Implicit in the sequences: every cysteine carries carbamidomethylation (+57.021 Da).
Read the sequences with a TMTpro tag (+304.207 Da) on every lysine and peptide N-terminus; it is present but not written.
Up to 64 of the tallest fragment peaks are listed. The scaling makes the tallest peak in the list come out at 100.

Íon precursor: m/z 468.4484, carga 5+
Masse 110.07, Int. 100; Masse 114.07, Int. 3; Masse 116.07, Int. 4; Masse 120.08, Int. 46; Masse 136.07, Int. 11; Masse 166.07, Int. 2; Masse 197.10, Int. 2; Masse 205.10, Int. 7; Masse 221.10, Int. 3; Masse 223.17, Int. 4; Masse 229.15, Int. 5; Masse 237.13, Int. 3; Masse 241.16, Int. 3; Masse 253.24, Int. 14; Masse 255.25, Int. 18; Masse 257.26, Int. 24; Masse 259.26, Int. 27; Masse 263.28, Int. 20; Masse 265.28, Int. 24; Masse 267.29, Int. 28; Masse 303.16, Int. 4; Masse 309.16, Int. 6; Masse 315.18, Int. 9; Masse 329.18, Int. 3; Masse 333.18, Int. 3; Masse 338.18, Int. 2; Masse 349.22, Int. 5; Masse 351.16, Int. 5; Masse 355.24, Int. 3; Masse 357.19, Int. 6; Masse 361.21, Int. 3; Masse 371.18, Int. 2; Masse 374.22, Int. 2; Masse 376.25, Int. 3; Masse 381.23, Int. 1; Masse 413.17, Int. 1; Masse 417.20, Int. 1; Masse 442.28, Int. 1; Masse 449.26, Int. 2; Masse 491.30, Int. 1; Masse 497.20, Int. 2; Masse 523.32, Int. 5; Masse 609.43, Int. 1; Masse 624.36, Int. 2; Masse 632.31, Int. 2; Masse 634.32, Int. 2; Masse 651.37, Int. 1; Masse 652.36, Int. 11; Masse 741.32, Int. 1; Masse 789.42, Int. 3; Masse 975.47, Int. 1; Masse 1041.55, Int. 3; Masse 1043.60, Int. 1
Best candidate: AFEHALSHIQHNQFQAR, fairly high
Mods: only the fixed ones | Molecular formula: C98[13C]7H157N31[15N]2O28 | Mass error: +0.2 ppm | Bonds covered: 5 of 16 | Observed mass: 2337.206 Da | Order taken from the database: A5-F14, Q15-R17
Labelled peaks:
Masse 110.07, Int. 100 = imm H; Masse 114.07, Int. 3 = none; Masse 116.07, Int. 4 = none; Masse 120.08, Int. 46 = imm F; Masse 136.07, Int. 11 = none; Masse 166.07, Int. 2 = none; Masse 197.10, Int. 2 = none; Masse 205.10, Int. 7 = none; Masse 221.10, Int. 3 = none; Masse 223.17, Int. 4 = none; Masse 229.15, Int. 5 = none; Masse 237.13, Int. 3 = none; Masse 241.16, Int. 3 = none; Masse 253.24, Int. 14 = none; Masse 255.25, Int. 18 = none; Masse 257.26, Int. 24 = none; Masse 259.26, Int. 27 = none; Masse 263.28, Int. 20 = none; Masse 265.28, Int. 24 = none; Masse 267.29, Int. 28 = none; Masse 303.16, Int. 4 = none; Masse 309.16, Int. 6 = none; Masse 315.18, Int. 9 = none; Masse 329.18, Int. 3 = none; Masse 333.18, Int. 3 = none; Masse 338.18, Int. 2 = y14 5+; Masse 349.22, Int. 5 = none; Masse 351.16, Int. 5 = none; Masse 355.24, Int. 3 = none; Masse 357.19, Int. 6 = y3-NH3; Masse 361.21, Int. 3 = none; Masse 371.18, Int. 2 = none; Masse 374.22, Int. 2 = y3; Masse 376.25, Int. 3 = b1; Masse 381.23, Int. 1 = none; Masse 413.17, Int. 1 = none; Masse 417.20, Int. 1 = none; Masse 442.28, Int. 1 = none; Masse 449.26, Int. 2 = none; Masse 491.30, Int. 1 = none; Masse 497.20, Int. 2 = none; Masse 523.32, Int. 5 = b2; Masse 609.43, Int. 1 = none; Masse 624.36, Int. 2 = a3; Masse 632.31, Int. 2 = y5-NH3; Masse 634.32, Int. 2 = none; Masse 651.37, Int. 1 = none; Masse 652.36, Int. 11 = b3; Masse 741.32, Int. 1 = none; Masse 789.42, Int. 3 = b4; Masse 975.47, Int. 1 = none; Masse 1041.55, Int. 3 = none; Masse 1043.60, Int. 1 = none

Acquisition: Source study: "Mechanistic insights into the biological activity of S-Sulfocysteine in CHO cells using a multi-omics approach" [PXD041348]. Material from Cricetulus griseus was analysed. Recorded for this sample: run type: fraction series; strain: CHO-K1 GS; material: cells; extract: tryptic peptides, high pH reversed-phase fraction; fraction: fraction 4. Digestion protease: trypsin. The data come from timsTOF Pro.